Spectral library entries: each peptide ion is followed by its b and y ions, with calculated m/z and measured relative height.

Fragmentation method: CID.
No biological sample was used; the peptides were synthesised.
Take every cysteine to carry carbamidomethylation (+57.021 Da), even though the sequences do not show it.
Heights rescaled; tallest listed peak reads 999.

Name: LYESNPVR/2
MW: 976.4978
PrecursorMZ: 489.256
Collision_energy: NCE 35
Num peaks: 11
175.119 30 y1
277.155 350 b2
371.240 250 y3
406.197 130 b3
432.714 60 y7 2+
485.283 20 y4
572.315 290 y5
607.272 90 b5
701.358 999 y6
803.393 30 b7
864.421 60 y7

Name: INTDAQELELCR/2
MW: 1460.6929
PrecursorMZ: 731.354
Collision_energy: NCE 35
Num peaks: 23
228.134 120 b2
329.182 100 b3
335.150 400 y2
444.209 150 b4
448.234 859 y3
509.753 10 y8 2+
515.246 120 b5
577.276 999 y4
617.790 270 y10 2+
643.305 220 b6
674.812 280 y11 2+
690.360 719 y5
772.347 310 b7
819.403 809 y6
885.431 350 b8
947.461 719 y7
1014.474 410 b9
1018.499 500 y8
1127.558 220 b10
1133.526 400 y9
1234.573 759 y10
1287.589 140 b11
1348.616 40 y11

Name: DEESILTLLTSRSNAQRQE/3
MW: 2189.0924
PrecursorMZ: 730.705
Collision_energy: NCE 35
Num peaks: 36
245.077 70 b2
276.119 20 y2
316.162 20 y5 2+
374.119 50 b3
416.699 10 y7 2+
432.220 30 y3
461.151 40 b4
494.750 100 y8 2+
538.266 989 y9 2+
560.279 40 y4
574.235 80 b5
588.789 340 y10 2+
631.316 110 y5
645.331 330 y11 2+
679.862 70 b12 2+
687.320 150 b6
701.873 180 y12 2+
745.359 40 y6
752.397 440 y13 2+
780.399 130 b14 2+
788.367 60 b7
808.939 999 y14 2+
815.918 70 b15 2+
832.391 80 y7
865.481 200 y15 2+
879.947 30 b16 2+
901.451 100 b8
908.997 350 y16 2+
957.998 140 b17 2+
973.519 579 y17 2+
988.492 40 y8
1014.535 130 b9
1022.027 80 b18 2+
1075.524 10 y9
1115.583 200 b10
1202.615 80 b11

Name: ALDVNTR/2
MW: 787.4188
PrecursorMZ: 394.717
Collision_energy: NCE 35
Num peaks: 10
175.119 40 y1
185.128 250 b2
276.167 20 y2
300.155 130 b3
302.656 20 y5 2+
359.198 50 y6 2+
390.210 60 y3
489.278 130 y4
513.267 10 b5
604.305 999 y5